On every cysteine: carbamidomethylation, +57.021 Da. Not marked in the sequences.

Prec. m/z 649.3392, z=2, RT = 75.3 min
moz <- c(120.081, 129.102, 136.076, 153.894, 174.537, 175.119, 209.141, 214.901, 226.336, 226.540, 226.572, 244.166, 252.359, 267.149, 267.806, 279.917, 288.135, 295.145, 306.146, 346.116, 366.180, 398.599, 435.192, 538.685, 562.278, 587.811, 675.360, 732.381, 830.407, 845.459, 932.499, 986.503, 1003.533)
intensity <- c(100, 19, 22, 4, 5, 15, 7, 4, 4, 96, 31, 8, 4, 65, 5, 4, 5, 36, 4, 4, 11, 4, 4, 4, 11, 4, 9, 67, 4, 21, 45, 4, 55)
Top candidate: FFASLGLNCIR (confidence 0.99)
PTMs: only the fixed ones; Precursor error: -0.8 ppm; Cleavages seen: 7 of 10; Neutral mass: 1296.664 Da; Order not fixed by the main ion series: N8-I10
Peak identities: 120.08 immonium F; 732.38 y6; 267.15 a2; 1003.53 y9; 932.50 y8; 295.15 b2; 845.46 y7; 175.12 y1; 562.28 y4; 366.18 b3; 675.36 y5; 288.14 internal FAS-H2O; 986.50 y9-NH3; 306.15 internal FAS

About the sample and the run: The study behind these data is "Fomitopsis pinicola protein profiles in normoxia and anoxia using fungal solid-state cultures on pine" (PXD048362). The sample comes from Fomitopsis pinicola. Digestion: trypsin. Instrument used: Orbitrap Exploris 480.